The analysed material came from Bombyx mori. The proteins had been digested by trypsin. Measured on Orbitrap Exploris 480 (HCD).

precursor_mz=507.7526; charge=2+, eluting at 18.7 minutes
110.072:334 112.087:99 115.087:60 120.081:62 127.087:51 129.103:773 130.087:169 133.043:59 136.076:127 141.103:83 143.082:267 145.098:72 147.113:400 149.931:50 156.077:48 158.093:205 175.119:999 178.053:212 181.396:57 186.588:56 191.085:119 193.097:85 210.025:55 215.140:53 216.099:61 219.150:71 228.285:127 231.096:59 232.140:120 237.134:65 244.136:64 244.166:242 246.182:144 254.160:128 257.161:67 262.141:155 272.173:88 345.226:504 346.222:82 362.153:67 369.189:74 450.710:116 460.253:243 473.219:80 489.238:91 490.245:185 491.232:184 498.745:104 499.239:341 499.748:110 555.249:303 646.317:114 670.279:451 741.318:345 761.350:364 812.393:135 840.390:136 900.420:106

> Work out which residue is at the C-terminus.
That is arginine (R).

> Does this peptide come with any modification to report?
None.

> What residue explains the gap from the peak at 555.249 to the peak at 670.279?
The difference is 115.030, which corresponds to aspartate (D), residue mass 115.027.

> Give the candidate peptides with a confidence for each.
1. PRDADDAVR | secure, 99%

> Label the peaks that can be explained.
175.119 = y1, 345.226 = y3, 460.253 = y4, 646.317 = y6, 761.350 = y7, 254.160 = b2, 369.189 = b3, 555.249 = b5, 670.279 = b6, 741.318 = b7, 840.390 = b8, 158.093 = y1-NH3, 257.161 = y2-NH3, 900.420 = y8-NH3, 450.710 = y8-NH3++, 237.134 = b2-NH3, 362.153 = b7-H2O++, 812.393 = a8, 498.745 = precursor-H2O++, 499.239 = precursor-NH3++, 112.087 = imm(R-NH3)

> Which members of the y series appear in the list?
y1, y3, y4, y6 and y7.

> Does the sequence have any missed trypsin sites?
Total missed: 1 (after R2).